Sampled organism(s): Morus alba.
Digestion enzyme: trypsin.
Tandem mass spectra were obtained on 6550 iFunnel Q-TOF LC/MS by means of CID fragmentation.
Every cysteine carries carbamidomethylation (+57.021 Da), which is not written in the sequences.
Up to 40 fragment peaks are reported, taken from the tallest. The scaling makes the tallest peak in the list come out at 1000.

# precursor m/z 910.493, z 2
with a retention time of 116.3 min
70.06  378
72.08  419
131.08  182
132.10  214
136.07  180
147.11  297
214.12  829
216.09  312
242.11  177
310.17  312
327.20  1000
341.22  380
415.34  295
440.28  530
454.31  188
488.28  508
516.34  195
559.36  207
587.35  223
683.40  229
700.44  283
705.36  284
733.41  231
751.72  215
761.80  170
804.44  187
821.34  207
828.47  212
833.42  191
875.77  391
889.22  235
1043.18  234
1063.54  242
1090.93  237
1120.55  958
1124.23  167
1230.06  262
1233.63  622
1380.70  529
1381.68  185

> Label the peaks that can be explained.
mz,ion
310.17,y(2)+ +YK
705.36,y(5)+ +FTF
1063.54,y(9)+
1120.55,y(10)+ +G
1233.63,y(11)+ +L
1380.70,y(12)+ +F
214.12,b(2)+ +VN
327.20,b(3)+ +L
440.28,b(4)+ +L
587.35,b(5)+ +F
700.44,b(6)+ +L
683.40,b(6)-NH3+
559.36,a(5)+
341.22,internal NLL
488.28,internal NLLF
72.08,imm. V
136.07,imm. Y

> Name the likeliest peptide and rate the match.
VNLLFLGGGMIFTFYK [0.99]